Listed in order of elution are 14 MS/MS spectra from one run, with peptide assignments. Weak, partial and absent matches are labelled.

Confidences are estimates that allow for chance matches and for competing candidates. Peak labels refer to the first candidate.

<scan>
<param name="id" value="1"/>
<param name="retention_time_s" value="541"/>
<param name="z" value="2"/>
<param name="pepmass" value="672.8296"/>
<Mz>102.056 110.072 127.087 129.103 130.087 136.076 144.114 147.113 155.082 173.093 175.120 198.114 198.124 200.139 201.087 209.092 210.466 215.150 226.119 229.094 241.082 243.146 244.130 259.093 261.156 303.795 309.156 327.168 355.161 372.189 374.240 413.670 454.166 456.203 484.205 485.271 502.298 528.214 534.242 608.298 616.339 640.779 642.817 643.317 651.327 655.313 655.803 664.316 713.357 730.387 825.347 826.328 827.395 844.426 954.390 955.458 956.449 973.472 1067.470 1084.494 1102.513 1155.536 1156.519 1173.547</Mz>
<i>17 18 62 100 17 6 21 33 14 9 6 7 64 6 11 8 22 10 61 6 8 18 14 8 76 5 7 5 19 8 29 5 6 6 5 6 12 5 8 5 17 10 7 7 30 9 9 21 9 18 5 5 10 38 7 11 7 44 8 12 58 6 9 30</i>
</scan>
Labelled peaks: 147.11 [y1], 261.16 [y2], 374.24 [y3], 502.30 [y4], 616.34 [y5], 730.39 [y6], 844.43 [y7], 973.47 [y8], 1102.51 [y9], 1173.55 [y10], 243.15 [b2], 372.19 [b3], 1084.49 [b9], 129.10 [y1-H2O], 130.09 [y1-NH3], 244.13 [y2-NH3], 485.27 [y4-NH3], 713.36 [y6-NH3], 827.40 [y7-NH3], 955.46 [y8-H2O], 956.45 [y8-NH3], 1155.54 [y10-H2O], 1156.52 [y10-NH3], 226.12 [b2-NH3], 355.16 [b3-NH3], 484.21 [b4-NH3], 825.35 [b7-H2O], 826.33 [b7-NH3], 413.67 [b7-NH3^2+], 954.39 [b8-NH3], 1067.47 [b9-NH3], 534.24 [b9-NH3^2+], 144.11 [a1], 215.15 [a2], 664.32 [precursor-NH3^2+], 173.09 [int AE-CO], 201.09 [int AE], 229.09 [int NN], 241.08 [int EE-H2O], 259.09 [int EE], 102.06 [imm(E)]
Suggested sequence: [Carbamyl]-KAEENNNQLNK [probable]
Chemical formula: C53H89N19O22; Bond coverage: 10 of 10; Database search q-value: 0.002

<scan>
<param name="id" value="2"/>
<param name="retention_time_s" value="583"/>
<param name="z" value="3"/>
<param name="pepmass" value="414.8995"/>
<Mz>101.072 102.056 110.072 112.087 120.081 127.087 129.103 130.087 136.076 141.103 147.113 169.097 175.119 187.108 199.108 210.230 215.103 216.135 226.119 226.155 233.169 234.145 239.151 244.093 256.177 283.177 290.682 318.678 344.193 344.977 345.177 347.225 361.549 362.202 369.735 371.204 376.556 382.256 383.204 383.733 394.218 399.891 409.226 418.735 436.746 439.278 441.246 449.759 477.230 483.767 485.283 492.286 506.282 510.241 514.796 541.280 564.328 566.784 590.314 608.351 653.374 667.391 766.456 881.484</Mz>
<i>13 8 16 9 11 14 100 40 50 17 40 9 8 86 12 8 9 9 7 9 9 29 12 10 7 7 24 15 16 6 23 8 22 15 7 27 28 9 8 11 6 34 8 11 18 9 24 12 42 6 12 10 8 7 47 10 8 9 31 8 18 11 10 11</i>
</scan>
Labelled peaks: 147.11 [y1], 234.15 [y2], 362.20 [y3], 477.23 [y4], 590.31 [y5], 436.75 [y7^2+], 514.80 [y8^2+], 564.33 [y9^2+], 376.56 [y9^3+], 215.10 [b2], 371.20 [b3], 653.37 [b5], 766.46 [b6], 383.73 [b6^2+], 881.48 [b7], 441.25 [b7^2+], 129.10 [y1-H2O], 130.09 [y1-NH3], 216.14 [y2-H2O], 344.19 [y3-H2O], 345.18 [y3-NH3], 506.28 [y8-NH3^2+], 226.12 [b4-NH3^2+], 318.68 [b5-NH3^2+], 187.11 [a2], 409.23 [precursor-NH3^3+], 244.09 [int DQ], 256.18 [int VR], 283.18 [int PK[Carbamidomethyl]], 439.28 [int RPK[Carbamidomethyl]], 101.07 [imm(Q)], 112.09 [imm(R-NH3)]
Suggested sequence: DVRPK[Carbamidomethyl]LDQSK [favoured]

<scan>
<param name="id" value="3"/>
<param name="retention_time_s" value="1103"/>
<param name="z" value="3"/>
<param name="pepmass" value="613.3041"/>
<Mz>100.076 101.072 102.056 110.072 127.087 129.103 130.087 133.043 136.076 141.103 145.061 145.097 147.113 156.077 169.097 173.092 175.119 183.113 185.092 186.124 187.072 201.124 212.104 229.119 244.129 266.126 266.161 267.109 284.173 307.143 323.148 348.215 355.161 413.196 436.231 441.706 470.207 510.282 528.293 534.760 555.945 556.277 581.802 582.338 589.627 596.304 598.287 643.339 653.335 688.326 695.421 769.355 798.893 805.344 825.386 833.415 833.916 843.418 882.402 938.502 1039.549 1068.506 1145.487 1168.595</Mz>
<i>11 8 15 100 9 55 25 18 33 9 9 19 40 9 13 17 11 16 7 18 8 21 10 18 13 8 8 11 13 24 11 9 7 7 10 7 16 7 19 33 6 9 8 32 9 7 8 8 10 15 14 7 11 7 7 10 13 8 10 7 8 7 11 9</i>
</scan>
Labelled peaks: 147.11 [y1], 284.17 [y2], 528.29 [y4], 688.33 [y5], 825.39 [y6], 413.20 [y6^2+], 882.40 [y7], 441.71 [y7^2+], 598.29 [y10^2+], 833.42 [y14^2+], 555.95 [y14^3+], 589.63 [y15^3+], 173.09 [b2], 643.34 [b6], 843.42 [b8], 129.10 [y1-H2O], 130.09 [y1-NH3], 266.16 [y2-H2O], 510.28 [y4-H2O], 212.10 [b3-H2O], 938.50 [b9-H2O], 769.36 [b14-NH3^2+], 145.10 [a2], 102.06 [imm(E)], 110.07 [imm(H)], 133.04 [imm(C(cam))], 556.28 [y14^3+ isotope], 833.92 [y14^2+ isotope]
Suggested sequence: ATGEK[Carbamidomethyl]VAELGHC[Carbamidomethyl]PFHK [favoured] / ATGE[Carbamidomethyl]KVAELGHC[Carbamidomethyl]PFHK [outside chance]

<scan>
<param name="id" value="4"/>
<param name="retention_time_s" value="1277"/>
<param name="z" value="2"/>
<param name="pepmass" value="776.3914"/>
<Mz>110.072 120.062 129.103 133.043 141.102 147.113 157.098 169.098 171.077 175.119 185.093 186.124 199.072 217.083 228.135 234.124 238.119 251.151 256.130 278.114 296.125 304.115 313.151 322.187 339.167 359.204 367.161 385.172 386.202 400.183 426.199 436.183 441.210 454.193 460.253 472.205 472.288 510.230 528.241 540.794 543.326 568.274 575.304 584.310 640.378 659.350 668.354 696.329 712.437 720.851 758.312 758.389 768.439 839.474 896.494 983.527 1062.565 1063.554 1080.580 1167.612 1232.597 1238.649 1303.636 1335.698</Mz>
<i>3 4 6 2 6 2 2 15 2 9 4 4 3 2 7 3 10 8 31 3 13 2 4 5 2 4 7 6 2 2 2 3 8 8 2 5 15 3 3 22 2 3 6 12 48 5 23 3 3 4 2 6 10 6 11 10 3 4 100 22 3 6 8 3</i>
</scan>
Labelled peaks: 175.12 [y1], 472.29 [y4], 543.33 [y5], 640.38 [y6], 768.44 [y7], 839.47 [y8], 896.49 [y9], 983.53 [y10], 1080.58 [y11], 540.79 [y11^2+], 1167.61 [y12], 584.31 [y12^2+], 1238.65 [y13], 1335.70 [y14], 668.35 [y14^2+], 217.08 [b2], 385.17 [b4], 472.21 [b5], 1062.57 [y11-H2O], 1063.55 [y11-NH3], 575.30 [y12-H2O^2+], 659.35 [y14-H2O^2+], 199.07 [b2-H2O], 296.13 [b3-H2O], 367.16 [b4-H2O], 454.19 [b5-H2O], 141.10 [int PA-CO], 157.10 [int SP-CO], 169.10 [int PA], 185.09 [int SP], 238.12 [int SPA-H2O], 256.13 [int SPA], 313.15 [int PSGA], 441.21 [int PSGAQ]
Suggested sequence: Q[Deamidated]SPASPSGAQPAPTVR [secure]
Chemical formula: C65H106N20O24; Bond coverage: 12 of 15; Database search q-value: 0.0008

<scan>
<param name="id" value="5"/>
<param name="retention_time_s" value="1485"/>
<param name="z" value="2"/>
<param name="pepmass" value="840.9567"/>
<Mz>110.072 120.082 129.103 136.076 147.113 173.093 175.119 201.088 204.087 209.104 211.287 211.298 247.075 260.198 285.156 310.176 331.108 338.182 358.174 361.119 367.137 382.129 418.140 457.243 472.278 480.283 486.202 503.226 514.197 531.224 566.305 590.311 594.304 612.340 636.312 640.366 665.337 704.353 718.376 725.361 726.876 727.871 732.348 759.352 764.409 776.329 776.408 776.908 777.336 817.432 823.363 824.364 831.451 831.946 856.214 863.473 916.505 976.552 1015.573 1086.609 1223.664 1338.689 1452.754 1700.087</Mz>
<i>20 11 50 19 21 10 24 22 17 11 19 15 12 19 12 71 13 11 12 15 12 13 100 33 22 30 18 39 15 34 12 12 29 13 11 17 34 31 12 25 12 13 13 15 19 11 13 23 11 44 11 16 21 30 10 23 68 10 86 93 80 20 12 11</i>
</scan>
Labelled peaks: 175.12 [y1], 590.31 [y5], 704.35 [y6], 817.43 [y7], 916.51 [y8], 1015.57 [y9], 1086.61 [y10], 1223.66 [y11], 612.34 [y11^2+], 1338.69 [y12], 1452.75 [y13], 726.88 [y13^2+], 776.41 [y14^2+], 457.24 [b4], 594.30 [b5], 665.34 [b6], 764.41 [b7], 863.47 [b8], 976.55 [b9], 566.31 [a5], 831.45 [precursor-H2O^2+], 831.95 [precursor-NH3^2+], 209.10 [int HA], 367.14 [int NDH], 110.07 [imm(H)], 776.91 [y14^2+ isotope]
Suggested sequence: KVNDHAVVINC[Carbamidomethyl]ALAR with an M+1 precursor [secure]
Chemical formula: C71H122N24O21S; Bond coverage: 11 of 14; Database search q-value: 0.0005

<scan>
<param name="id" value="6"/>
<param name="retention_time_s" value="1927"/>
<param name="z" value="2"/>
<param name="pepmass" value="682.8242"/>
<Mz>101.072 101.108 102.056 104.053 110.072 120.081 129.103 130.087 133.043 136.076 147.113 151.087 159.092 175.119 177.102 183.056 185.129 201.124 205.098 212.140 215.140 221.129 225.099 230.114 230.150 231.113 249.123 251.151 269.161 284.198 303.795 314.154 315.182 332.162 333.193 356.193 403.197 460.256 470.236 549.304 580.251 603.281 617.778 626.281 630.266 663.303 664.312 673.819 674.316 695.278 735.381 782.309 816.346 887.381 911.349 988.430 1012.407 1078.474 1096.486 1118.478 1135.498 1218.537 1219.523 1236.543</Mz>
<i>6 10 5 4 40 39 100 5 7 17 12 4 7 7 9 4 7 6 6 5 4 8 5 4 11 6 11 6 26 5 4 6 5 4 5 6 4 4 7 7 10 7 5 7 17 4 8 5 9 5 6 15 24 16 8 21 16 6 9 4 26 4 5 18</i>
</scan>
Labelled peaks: 269.16 [y2], 356.19 [y3], 470.24 [y4], 630.27 [y5], 816.35 [y6], 887.38 [y7], 988.43 [y8], 1135.50 [y9], 1236.54 [y10], 230.15 [b2], 549.30 [b5], 735.38 [b6], 1096.49 [b9], 251.15 [y2-H2O], 1118.48 [y9-NH3], 1218.54 [y10-H2O], 1219.52 [y10-NH3], 212.14 [b2-H2O], 460.26 [b4-H2O], 1078.47 [b9-H2O], 101.11 [a1], 673.82 [precursor-H2O^2+], 674.32 [precursor-NH3^2+], 221.13 [int TF-CO], 225.10 [int SH], 231.11 [int TF-H2O], 249.12 [int TF], 110.07 [imm(H)], 120.08 [imm(F)], 133.04 [imm(C(cam))], 159.09 [imm(W)]
Suggested sequence: KTFTAWC[Carbamidomethyl]NSHL [secure]
Chemical formula: C61H89N17O17S; Bond coverage: 9 of 10; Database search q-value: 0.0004

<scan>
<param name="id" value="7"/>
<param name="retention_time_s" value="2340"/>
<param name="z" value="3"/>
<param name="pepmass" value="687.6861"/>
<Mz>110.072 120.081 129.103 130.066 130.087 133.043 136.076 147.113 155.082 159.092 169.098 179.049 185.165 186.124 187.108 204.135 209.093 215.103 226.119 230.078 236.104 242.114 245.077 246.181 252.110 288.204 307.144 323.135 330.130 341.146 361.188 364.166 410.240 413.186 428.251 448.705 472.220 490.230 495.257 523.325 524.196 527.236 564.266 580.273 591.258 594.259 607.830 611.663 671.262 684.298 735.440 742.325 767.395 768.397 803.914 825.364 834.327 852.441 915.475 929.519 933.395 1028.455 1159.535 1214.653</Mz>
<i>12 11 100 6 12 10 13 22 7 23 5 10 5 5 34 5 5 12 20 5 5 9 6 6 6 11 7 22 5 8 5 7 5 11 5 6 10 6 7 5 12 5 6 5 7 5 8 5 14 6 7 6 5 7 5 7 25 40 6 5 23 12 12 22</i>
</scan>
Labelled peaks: 147.11 [y1], 246.18 [y2], 735.44 [y7], 929.52 [y8], 1214.65 [y11], 607.83 [y11^2+], 803.91 [y15^2+], 852.44 [y16^2+], 230.08 [b2], 129.10 [y1-H2O], 130.09 [y1-NH3], 341.15 [b3-NH3], 242.11 [int PGS], 490.23 [int PGSFT], 110.07 [imm(H)], 120.08 [imm(F)]
Suggested sequence: DNKPGSFTPTSH[Carbamidomethyl]GFLTAVK [uncertain]

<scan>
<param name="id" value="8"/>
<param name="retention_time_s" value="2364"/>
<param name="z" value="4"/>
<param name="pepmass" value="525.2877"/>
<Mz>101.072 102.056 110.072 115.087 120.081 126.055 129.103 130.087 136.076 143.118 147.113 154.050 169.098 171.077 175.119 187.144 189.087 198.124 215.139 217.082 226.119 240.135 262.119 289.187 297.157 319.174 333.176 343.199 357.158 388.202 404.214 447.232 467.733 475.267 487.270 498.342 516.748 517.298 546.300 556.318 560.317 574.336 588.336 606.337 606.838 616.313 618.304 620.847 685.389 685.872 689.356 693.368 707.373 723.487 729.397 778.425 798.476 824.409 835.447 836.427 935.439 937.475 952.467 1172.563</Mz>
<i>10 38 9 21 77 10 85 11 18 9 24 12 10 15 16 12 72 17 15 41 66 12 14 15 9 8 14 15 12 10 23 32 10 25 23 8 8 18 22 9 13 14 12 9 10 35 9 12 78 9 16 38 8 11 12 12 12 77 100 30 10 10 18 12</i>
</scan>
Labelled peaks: nothing assigned
Suggested sequence: unidentified

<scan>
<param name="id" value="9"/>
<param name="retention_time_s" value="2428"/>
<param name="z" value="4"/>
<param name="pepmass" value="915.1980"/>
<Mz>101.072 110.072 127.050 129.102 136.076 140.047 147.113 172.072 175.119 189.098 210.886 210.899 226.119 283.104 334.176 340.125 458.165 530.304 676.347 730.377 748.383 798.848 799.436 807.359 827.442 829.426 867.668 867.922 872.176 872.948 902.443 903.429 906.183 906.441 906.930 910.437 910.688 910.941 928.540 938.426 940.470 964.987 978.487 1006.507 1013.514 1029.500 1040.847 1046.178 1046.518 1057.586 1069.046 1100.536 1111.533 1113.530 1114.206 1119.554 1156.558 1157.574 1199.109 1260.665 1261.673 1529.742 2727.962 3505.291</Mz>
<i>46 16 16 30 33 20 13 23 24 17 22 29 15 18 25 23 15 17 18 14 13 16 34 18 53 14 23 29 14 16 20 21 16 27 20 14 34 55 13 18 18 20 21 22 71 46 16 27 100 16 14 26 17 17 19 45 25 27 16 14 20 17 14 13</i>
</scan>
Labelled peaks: 175.12 [y1], 530.30 [y5], 730.38 [y7], 827.44 [y8], 1029.50 [y10], 1157.57 [y11], 1529.74 [y15], 964.99 [y19^2+], 1013.51 [y20^2+], 902.44 [y26^3+], 1046.18 [y30^3+], 1100.54 [y31^3+], 1119.55 [y32^3+], 172.07 [b2], 1069.05 [y21-NH3^2+], 283.10 [b3-NH3], 340.13 [b4-NH3], 807.36 [b15-NH3^2+], 910.44 [precursor-NH3^4+], 101.07 [imm(Q)], 110.07 [imm(H)], 136.08 [imm(Y)], 910.69 [precursor-NH3^4+ isotope], 910.94 [precursor-NH3^4+ 2nd isotope], 1046.52 [y30^3+ isotope]
Suggested sequence: GNQGYGFNLHGDKNQPGQTISAVDKDSPAEQGGLR with an M+2 precursor [favoured]

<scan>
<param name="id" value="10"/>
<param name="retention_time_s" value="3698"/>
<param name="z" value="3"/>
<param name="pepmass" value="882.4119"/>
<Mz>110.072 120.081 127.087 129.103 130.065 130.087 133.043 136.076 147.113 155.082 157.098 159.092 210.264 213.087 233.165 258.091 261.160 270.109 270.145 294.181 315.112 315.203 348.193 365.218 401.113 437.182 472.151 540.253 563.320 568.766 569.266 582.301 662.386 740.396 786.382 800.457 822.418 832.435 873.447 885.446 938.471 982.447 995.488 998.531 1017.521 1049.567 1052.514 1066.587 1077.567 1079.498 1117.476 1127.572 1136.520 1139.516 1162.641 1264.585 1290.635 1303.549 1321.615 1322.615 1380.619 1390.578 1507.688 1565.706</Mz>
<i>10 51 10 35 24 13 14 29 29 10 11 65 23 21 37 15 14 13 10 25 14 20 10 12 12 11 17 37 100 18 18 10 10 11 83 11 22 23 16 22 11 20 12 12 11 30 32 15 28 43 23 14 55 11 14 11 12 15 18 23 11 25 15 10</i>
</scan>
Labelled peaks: 147.11 [y1], 294.18 [y2], 365.22 [y3], 563.32 [y5], 662.39 [y6], 822.42 [y7], 982.45 [y8], 1079.50 [y9], 540.25 [y9^2+], 1136.52 [y10], 568.77 [y10^2+], 1322.62 [y11], 261.16 [b2], 348.19 [b3], 582.30 [b5], 938.47 [b8], 1052.51 [b9], 1264.59 [b11], 1321.62 [b12], 1507.69 [b13], 129.10 [y1-H2O], 130.09 [y1-NH3], 1139.52 [y20-H2O^2+], 233.17 [a2], 127.09 [int GP-CO], 155.08 [int GP], 213.09 [int PD], 258.09 [int PC[Carbamidomethyl]], 270.11 [int PDG], 270.15 [int PTA], 315.11 [int GPC[Carbamidomethyl]], 110.07 [imm(H)], 120.08 [imm(F)], 133.04 [imm(C(cam))], 159.09 [imm(W)], 569.27 [y10^2+ isotope]
Suggested sequence: FISPHIQDNPDGWGPC[Carbamidomethyl]C[Carbamidomethyl]VPTAFK with an M+2 precursor [secure]
Chemical formula: C119H171N31O34S2; Bond coverage: 16 of 22; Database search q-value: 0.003

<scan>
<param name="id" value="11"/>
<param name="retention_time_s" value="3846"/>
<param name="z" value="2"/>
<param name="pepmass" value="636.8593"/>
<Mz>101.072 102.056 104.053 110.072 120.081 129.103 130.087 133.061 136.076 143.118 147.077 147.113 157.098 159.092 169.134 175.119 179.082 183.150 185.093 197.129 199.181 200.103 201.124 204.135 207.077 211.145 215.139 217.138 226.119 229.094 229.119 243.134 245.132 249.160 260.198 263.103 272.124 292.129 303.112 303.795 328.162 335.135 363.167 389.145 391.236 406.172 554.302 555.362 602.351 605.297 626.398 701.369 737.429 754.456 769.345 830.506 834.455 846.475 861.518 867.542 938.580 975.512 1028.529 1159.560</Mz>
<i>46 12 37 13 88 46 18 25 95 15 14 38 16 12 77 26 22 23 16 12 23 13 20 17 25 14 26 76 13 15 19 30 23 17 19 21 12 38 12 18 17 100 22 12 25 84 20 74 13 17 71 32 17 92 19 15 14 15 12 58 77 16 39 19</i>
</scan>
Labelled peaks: 175.12 [y1], 555.36 [y5], 626.40 [y6], 754.46 [y7], 867.54 [y8], 938.58 [y9], 207.08 [b1], 335.14 [b2], 406.17 [b3], 737.43 [y7-NH3], 389.15 [b3-NH3], 179.08 [a1], 101.07 [imm(Q)], 136.08 [imm(Y)]
Suggested sequence: [Carbamyl]-YQALQAPLVAR [probable]
Chemical formula: C57H93N17O16; Bond coverage: 7 of 10; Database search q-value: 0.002

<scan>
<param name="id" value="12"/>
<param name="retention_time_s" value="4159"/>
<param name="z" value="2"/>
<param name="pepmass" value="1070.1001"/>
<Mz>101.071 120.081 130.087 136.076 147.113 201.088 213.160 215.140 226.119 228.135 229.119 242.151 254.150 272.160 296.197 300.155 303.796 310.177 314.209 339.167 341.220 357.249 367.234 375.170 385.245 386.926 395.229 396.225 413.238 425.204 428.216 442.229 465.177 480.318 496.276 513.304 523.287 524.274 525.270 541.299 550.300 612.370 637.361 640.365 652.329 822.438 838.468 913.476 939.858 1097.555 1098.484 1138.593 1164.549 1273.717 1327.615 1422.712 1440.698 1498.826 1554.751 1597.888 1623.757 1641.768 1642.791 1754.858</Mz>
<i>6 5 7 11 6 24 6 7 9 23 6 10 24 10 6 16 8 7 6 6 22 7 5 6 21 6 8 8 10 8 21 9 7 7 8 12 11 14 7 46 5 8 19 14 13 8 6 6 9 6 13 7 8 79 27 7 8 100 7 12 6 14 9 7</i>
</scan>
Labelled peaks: 147.11 [y1], 838.47 [y7], 1273.72 [y11], 637.36 [y11^2+], 1498.83 [y13], 1597.89 [y14], 201.09 [b2], 300.16 [b3], 428.22 [b4], 541.30 [b5], 640.37 [b6], 130.09 [y1-NH3], 523.29 [b5-H2O], 524.27 [b5-NH3], 272.16 [a3], 513.30 [a5], 612.37 [a6], 213.16 [int LV], 215.14 [int IT], 226.12 [int PQ], 228.14 [int VQ], 229.12 [int EV], 242.15 [int QL], 341.22 [int VQL], 550.30 [int PPLQN], 101.07 [imm(Q)], 136.08 [imm(Y)]
Suggested sequence: AEVQLVPQPPLQNYSITLK with an M+1 precursor [probable]
Chemical formula: C98H160N24O29; Bond coverage: 8 of 18; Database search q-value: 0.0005

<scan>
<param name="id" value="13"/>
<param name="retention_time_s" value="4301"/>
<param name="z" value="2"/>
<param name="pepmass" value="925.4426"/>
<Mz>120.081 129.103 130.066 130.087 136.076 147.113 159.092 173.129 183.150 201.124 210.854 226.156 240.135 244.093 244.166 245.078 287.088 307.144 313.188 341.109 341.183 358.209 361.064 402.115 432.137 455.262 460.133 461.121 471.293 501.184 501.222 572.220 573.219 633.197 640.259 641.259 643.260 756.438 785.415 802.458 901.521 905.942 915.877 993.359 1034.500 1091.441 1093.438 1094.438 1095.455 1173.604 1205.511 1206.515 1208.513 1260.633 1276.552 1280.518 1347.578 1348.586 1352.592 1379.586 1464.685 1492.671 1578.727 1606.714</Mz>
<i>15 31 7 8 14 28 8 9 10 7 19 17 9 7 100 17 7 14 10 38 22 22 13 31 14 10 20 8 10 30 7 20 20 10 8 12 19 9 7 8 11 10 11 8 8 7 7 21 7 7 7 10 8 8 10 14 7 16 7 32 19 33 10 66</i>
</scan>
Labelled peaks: 147.11 [y1], 244.17 [y2], 358.21 [y3], 471.29 [y4], 756.44 [y6], 361.06 [b3], 460.13 [b4], 573.22 [b5], 1094.44 [b9], 1280.52 [b10], 1379.59 [b11], 1492.67 [b12], 1606.71 [b13], 129.10 [y1-H2O], 130.09 [y1-NH3], 226.16 [y2-H2O], 341.18 [y3-NH3], 1173.60 [y9-NH3], 1260.63 [y10-NH3], 432.14 [a4], 1464.69 [a12], 1578.73 [a13], 173.13 [int LS-CO], 201.12 [int LS], 136.08 [imm(Y)], 159.09 [imm(W)]
Suggested sequence: C[Pyro-carbamidomethyl]C[Carbamidomethyl]GVLSYRDWVLNPK [favoured]

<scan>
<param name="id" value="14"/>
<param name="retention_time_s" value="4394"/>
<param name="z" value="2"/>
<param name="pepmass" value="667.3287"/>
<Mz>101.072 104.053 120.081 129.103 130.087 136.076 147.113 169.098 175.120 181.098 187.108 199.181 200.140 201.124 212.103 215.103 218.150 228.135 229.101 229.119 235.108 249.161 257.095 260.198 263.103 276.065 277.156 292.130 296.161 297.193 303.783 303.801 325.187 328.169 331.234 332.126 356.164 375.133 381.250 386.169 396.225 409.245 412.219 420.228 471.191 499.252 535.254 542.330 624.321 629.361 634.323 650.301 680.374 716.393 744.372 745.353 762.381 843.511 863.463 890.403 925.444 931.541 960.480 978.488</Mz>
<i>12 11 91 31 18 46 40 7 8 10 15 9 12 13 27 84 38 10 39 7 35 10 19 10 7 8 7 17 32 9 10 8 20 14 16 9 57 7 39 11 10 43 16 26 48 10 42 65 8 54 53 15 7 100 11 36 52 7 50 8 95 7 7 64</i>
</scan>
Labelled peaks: 147.11 [y1], 218.15 [y2], 331.23 [y3], 542.33 [y5], 629.36 [y6], 716.39 [y7], 863.46 [y8], 978.49 [y9], 257.10 [b2], 356.16 [b3], 471.19 [b4], 129.10 [y1-H2O], 130.09 [y1-NH3], 200.14 [y2-H2O], 201.12 [y2-NH3], 960.48 [y9-H2O], 229.10 [a2], 328.17 [a3], 187.11 [int VD-CO], 212.10 [int PN], 215.10 [int VD], 228.14 [int NI], 235.11 [int FS], 263.10 [int DF], 325.19 [int PNI], 386.17 [int SSPN], 396.23 [int PNIA], 412.22 [int SPNI], 120.08 [imm(F)]
Suggested sequence: C[Pyro-carbamidomethyl]IVDFSSPNIAK [favoured]

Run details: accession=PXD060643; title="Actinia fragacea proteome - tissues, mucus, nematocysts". Biological source: Actinia fragacea. Recorded for this sample: extract: SDT buffer protein extract, trypsin digest. Proteolysis: trypsin. Spectra were acquired by HCD fragmentation; the instrument was Q Exactive HF.